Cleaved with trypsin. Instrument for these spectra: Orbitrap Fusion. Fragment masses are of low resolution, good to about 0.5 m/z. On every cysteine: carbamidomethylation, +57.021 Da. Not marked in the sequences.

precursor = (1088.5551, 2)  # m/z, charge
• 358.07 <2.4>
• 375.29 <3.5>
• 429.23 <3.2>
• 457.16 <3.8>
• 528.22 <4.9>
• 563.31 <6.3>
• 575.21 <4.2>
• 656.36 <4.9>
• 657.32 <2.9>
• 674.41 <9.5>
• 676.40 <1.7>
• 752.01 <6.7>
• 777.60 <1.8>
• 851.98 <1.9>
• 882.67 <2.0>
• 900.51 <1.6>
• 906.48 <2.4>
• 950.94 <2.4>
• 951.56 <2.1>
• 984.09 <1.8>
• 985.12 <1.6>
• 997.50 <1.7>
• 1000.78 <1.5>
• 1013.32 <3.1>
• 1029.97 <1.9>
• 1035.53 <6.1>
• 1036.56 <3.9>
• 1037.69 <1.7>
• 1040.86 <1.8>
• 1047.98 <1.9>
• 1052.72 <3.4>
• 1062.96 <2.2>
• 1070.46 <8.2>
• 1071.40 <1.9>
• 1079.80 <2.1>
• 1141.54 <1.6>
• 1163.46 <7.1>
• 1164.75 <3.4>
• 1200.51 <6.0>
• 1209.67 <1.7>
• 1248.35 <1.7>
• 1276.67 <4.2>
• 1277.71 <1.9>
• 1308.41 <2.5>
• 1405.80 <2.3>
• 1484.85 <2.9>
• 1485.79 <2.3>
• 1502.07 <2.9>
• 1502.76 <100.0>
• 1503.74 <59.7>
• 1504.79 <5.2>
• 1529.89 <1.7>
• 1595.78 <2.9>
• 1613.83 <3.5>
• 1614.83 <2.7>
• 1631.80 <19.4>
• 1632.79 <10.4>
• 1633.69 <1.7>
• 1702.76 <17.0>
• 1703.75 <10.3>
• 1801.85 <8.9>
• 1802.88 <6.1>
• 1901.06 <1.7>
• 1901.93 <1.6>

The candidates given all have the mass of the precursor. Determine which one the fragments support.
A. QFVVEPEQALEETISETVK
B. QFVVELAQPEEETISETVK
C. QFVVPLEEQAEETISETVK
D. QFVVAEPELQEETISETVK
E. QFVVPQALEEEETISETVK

D = QFVVAEPELQEETISETVK.

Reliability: almost certain
Peak labels:
1502.76 y13
1503.74 y13 M+1
1631.80 y14
1702.76 y15
1632.79 y14 M+1
1703.75 y15 M+1
674.41 b6
1801.85 y16
1163.46 y10
752.01 y13++
563.31 y5
1802.88 y16 M+1
1035.53 y9
656.36 b6-H2O
528.22 b5-NH3
1276.67 y11
1036.56 y9 M+1
457.16 b4-NH3
375.29 b3
1484.85 y13-H2O
1595.78 b14-H2O
950.94 y17++
358.07 b3-NH3
906.48 y8
1405.80 y12
1079.80 prec-H2O++
1277.71 y11 M+1
676.40 y6